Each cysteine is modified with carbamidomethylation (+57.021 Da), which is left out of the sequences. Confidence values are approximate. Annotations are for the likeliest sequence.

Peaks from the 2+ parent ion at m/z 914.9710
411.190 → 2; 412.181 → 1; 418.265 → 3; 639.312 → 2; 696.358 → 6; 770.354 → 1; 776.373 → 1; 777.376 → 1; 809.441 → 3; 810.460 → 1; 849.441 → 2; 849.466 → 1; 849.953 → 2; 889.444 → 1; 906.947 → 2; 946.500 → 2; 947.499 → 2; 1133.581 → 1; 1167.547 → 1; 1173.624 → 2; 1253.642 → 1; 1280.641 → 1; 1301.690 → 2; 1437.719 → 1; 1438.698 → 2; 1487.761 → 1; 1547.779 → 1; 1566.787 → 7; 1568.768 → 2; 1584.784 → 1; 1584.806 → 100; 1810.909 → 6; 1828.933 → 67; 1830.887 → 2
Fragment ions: y(4) = 418.265, y(6) +YD = 696.358, y(7) +I = 809.441, y(8) +H = 946.500, y(10) +NL = 1173.624, y(11) +Q = 1301.690, y(13) +GE = 1487.761, y(14) +P = 1584.806, y(15) 2+ +L = 849.441, b(7) = 770.354, b(10) +LHI = 1133.581, y(14)-H2O = 1566.787, parent = 1828.933, internal PGEQ = 412.181, internal PGEQNL = 639.312, y(8) isotope = 947.499
ID: MLPGEQNLHIYDLASK
Est. probability: 99%
Precursor mass error: +4.7 ppm | Matched intensity: 86% | Bonds covered: 10 of 15 | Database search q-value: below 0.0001 | Observed mass: 1827.927 Da | Order not fixed by the main ion series: G4-E5, Y11-D12, L13-K16

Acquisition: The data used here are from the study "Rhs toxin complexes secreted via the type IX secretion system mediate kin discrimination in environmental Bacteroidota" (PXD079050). Origin (species): Chryseobacterium nematophagum. Experimental condition: material: culture supernatant (secreted proteins); genotype: wild type; time: overnight culture; extract: TCA precipitation. The sample was digested using trypsin. Run on timsTOF HT.